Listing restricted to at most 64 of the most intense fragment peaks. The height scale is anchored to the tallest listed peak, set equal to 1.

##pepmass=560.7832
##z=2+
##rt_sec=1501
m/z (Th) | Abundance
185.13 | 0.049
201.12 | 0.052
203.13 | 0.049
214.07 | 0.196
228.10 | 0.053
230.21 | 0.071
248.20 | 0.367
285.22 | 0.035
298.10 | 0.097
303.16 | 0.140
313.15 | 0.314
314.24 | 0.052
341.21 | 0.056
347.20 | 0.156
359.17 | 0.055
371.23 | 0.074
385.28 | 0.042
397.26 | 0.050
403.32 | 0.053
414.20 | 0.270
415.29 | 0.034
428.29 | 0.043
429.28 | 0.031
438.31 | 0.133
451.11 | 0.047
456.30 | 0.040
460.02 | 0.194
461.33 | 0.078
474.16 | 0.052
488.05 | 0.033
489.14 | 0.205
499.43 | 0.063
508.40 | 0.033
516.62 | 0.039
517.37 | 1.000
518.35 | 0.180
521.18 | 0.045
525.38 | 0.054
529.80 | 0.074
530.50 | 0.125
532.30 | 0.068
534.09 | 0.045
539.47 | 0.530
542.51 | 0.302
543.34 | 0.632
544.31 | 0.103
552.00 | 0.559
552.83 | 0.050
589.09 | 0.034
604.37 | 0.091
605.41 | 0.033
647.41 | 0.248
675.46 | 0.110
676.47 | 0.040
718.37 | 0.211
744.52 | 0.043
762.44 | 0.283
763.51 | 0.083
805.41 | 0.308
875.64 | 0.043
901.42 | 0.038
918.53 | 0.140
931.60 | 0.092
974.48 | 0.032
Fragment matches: none made
Call: no peptide assigned

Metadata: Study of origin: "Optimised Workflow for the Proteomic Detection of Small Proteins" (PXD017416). Sample origin: Bacillus subtilis subsp. subtilis str. 168. Experimental condition: strain: 168 trp+; material: cells; extract: Lys-C digest; method: LTQ Orbitrap Elite, CID. Method used for fragmentation: CID. Fragment m/z values are accurate only to about 0.5.